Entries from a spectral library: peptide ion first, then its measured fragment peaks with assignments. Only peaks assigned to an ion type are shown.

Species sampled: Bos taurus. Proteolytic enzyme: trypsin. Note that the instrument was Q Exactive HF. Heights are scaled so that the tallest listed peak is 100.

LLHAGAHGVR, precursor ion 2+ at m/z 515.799
72.081:6 = immonium V
86.097:22 = immonium L/I
110.071:42 = immonium H
158.092:3 = y1-NH3+
175.119:28 = y1+
181.109:3 = HA-CO internal
199.180:11 = a2+
209.104:16 = HA internal
227.176:3 = b2+
251.152:7 = LH internal
257.161:10 = y2-NH3+
331.209:4 = y3+
334.185:4 = y7++
346.225:4 = b3-H2O+
364.235:26 = b3+
402.714:100 = y8++
435.275:3 = b4+
450.257:3 = y4-H2O+
459.261:10 = y9++
468.272:6 = y4+
539.304:4 = y5+
596.325:38 = y6+
667.362:47 = y7+
804.423:15 = y8+
Confidence: 0.99

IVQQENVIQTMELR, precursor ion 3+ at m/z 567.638
175.119:28 = y1+
185.164:34 = a2+
213.159:20 = b2+
228.135:9 = VQ internal
242.150:12 = IQ internal
244.092:7 = EN internal
257.125:10 = QQ internal
288.202:34 = y2+
341.217:9 = b3+
380.194:14 = y6-H2O++
417.244:18 = y3+
548.284:22 = y4+
598.321:10 = b5+
649.332:62 = y5+
712.360:29 = b6+
759.379:25 = y6-H2O+
760.370:30 = y6-NH3+
777.390:100 = y6+
794.406:13 = y13++
811.427:33 = b7+
872.466:7 = y7-H2O+
890.472:24 = y7+
Confidence: 0.99

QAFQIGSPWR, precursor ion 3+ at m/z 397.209
84.045:16 = immonium Q-NH3
86.097:100 = immonium L/I
120.081:40 = immonium F
175.118:25 = y1+
182.092:7 = b2-H2O+
229.628:9 = y3++
347.171:15 = b3+
361.197:10 = y2+
457.218:11 = b4-H2O+
458.249:20 = y3+
475.229:10 = b4+
545.283:13 = y4+
602.299:16 = y5+
Confidence: 0.99

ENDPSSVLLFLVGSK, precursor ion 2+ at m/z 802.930
120.081:77 = immonium F
129.102:59 = y1-H2O+
130.086:16 = y1-NH3+
147.111:20 = y1+
157.096:23 = VG internal
185.092:33 = PS internal
226.082:63 = b2-H2O+
244.090:20 = b2+
291.167:70 = y3+
341.108:50 = b3-H2O+
359.119:26 = b3+
390.234:38 = y4+
438.162:19 = b4-H2O+
503.321:30 = y5+
525.192:24 = b5-H2O+
623.870:40 = y12++
650.392:63 = y6+
763.469:71 = y7+
876.556:100 = y8+
975.618:34 = y9+
1062.665:24 = y10+
1149.682:28 = y11+
1246.741:67 = y12+
Confidence: 0.99